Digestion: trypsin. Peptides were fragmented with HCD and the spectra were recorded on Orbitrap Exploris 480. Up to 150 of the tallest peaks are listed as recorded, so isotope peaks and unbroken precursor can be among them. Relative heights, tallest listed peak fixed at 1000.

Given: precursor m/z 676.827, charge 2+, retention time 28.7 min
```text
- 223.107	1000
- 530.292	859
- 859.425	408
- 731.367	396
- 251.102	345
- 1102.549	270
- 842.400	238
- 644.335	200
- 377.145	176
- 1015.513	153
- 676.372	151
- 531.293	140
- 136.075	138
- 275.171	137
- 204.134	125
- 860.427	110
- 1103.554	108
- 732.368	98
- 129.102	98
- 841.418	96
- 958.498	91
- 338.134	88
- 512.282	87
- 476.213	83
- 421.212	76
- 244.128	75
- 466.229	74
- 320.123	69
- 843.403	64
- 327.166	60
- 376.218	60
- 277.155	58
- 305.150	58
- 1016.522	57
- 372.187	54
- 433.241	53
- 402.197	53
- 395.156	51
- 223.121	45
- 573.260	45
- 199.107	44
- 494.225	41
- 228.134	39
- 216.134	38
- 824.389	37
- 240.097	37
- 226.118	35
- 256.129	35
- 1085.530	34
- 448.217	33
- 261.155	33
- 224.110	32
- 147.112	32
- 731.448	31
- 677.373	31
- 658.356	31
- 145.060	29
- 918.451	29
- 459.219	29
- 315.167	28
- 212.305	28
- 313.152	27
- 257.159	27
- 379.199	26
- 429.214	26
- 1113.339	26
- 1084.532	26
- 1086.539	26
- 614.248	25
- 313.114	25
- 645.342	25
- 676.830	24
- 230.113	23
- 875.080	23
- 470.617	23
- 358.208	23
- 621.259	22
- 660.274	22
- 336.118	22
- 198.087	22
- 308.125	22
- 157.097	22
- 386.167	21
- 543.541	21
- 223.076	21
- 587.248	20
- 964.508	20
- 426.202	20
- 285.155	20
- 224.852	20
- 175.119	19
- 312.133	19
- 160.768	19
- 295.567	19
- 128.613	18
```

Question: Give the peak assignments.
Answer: 129.102 -> y1-H2O+, 136.075 -> immonium Y, 145.060 -> int SG, 147.112 -> y1+, 157.097 -> int GV, 204.134 -> y2+, 223.107 -> a2+, 224.110 -> a2+ iso1, 226.118 -> int SGV-H2O, 228.134 -> int VQ, 230.113 -> int GTA, 244.128 -> int SGV, 251.102 -> b2+, 256.129 -> int PGT, 257.159 -> y3-H2O+, 275.171 -> y3+, 285.155 -> int GVQ, 308.125 -> int YSG, 315.167 -> int VQS, 320.123 -> b3-H2O+, 327.166 -> int PGTA, 338.134 -> b3+, 358.208 -> y4-H2O+, 372.187 -> int SGVQ, 376.218 -> y4+, 377.145 -> b4-H2O+, 395.156 -> b4+, 421.212 -> y9-H2O++, 433.241 -> y5+, 466.229 -> a5+, 476.213 -> b5-H2O+, 494.225 -> b5+, 512.282 -> y6-H2O+, 530.292 -> y6+, 531.293 -> y6+ iso1, 644.335 -> y7+, 645.342 -> y7+ iso1, 731.367 -> y8+, 732.368 -> y8+ iso1, 841.418 -> y9-H2O+, 842.400 -> y9-NH3+, 843.403 -> y9-NH3+ iso1, 859.425 -> y9+, 860.427 -> y9+ iso1, 958.498 -> y10+, 1015.513 -> y11+, 1016.522 -> y11+ iso1, 1084.532 -> y12-H2O+, 1085.530 -> y12-NH3+, 1086.539 -> y12-NH3+ iso1, 1102.549 -> y12+, 1103.554 -> y12+ iso1

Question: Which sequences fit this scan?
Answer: SYSGVQSNPGTAGK (prob. 99%)

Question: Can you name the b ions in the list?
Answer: b2, b3, b4 and b5.